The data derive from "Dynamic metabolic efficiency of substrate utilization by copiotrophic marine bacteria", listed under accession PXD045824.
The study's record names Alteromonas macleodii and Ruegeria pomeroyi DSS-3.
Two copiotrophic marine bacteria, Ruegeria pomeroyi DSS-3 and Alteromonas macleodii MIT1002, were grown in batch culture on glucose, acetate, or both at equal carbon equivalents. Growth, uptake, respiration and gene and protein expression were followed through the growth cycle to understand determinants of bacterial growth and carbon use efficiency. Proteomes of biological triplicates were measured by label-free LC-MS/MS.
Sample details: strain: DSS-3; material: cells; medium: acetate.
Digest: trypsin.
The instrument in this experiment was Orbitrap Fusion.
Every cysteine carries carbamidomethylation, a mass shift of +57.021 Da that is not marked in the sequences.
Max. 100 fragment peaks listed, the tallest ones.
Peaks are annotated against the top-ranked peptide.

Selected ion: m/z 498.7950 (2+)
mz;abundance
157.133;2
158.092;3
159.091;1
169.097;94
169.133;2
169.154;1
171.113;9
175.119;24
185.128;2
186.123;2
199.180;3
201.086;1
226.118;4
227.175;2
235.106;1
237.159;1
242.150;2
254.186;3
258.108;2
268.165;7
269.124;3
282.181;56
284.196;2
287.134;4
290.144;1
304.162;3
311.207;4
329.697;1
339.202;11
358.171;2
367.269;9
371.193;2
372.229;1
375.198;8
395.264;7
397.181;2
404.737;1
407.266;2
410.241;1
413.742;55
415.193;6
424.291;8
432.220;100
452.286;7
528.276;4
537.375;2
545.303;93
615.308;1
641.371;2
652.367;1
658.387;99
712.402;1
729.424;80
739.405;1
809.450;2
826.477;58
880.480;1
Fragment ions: {"175.12": "y1 +R", "304.16": "y2 +E", "375.20": "y3 +A", "432.22": "y4 +G", "545.30": "y5 +L", "658.39": "y6 +L", "329.70": "y6^2+", "729.42": "y7 +A", "826.48": "y8 +P", "413.74": "y8^2+", "171.11": "b2 +GL", "268.17": "b3 +P", "339.20": "b4 +A", "452.29": "b5 +L", "158.09": "y1-NH3", "287.13": "y2-NH3", "358.17": "y3-NH3", "415.19": "y4-NH3", "528.28": "y5-NH3", "712.40": "y7-NH3", "809.45": "y8-NH3", "404.74": "y8-H2O^2+", "311.21": "a4", "424.29": "a5", "157.13": "internal AL-CO", "169.10": "internal PA", "185.13": "internal AL", "199.18": "internal LL-CO", "201.09": "internal AE", "227.18": "internal LL", "242.15": "internal LGA", "258.11": "internal GAE", "282.18": "internal LPA", "284.20": "internal LLG", "371.19": "internal LGAE", "395.26": "internal LPAL"}
Proposed peptide: GLPALLGAER (99%)
Modified residues: none; Formula: C44H77N13O13; Monoisotopic mass: 995.5764 Da; Precursor error: -0.9 ppm; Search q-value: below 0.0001; Protein match: S-methyl-5'-thioadenosine phosphorylase (mtaP, Q5LNZ2); Neutral mass: 995.575 Da; Stretches of unproven order: G1-L2